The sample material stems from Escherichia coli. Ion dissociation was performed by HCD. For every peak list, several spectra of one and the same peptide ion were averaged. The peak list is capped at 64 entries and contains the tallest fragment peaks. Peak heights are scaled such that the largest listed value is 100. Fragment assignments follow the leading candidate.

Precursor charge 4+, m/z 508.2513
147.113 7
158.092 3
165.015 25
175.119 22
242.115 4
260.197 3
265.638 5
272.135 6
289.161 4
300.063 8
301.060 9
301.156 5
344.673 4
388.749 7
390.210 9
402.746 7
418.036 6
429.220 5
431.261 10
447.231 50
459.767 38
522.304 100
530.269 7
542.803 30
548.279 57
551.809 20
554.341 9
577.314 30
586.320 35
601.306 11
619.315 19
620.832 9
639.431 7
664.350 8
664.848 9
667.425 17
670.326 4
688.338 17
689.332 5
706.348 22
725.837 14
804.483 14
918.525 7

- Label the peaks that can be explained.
  y1-NH3 (158.092), y1 (175.119), GPS internal (242.115), y5-H2O²⁺ (265.638), y2-NH3 (272.135), y2 (289.161), y6-H2O²⁺ (301.156), y7-H2O²⁺ (344.673), y3 (390.210), b7²⁺ (402.746), y4-H2O (429.220), b8²⁺ (431.261), y4 (447.231), b9²⁺ (459.767), y5-H2O (530.269), b11-H2O²⁺ (542.803), y5 (548.279), b11²⁺ (551.809), b5 (554.341), b12-H2O²⁺ (586.320), y6-H2O (601.306), y6 (619.315), a6 (639.431), b6 (667.425), y7-H2O (688.338), y7-H2O+i (689.332), y7 (706.348), b7 (804.483), b9 (918.525)

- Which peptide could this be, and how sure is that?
  RVLGQLHGGPSSC(diox)SATGTNR, 99%

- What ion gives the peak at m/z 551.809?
  The peak at m/z 551.809 is the ion b11²⁺, which here means the first 11 residues (RVLGQLHGGPS), charge 2+.

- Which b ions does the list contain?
  b5, b6, b7, b8, b9 and b11.

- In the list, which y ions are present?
  y1, y2, y3, y4, y5, y6 and y7.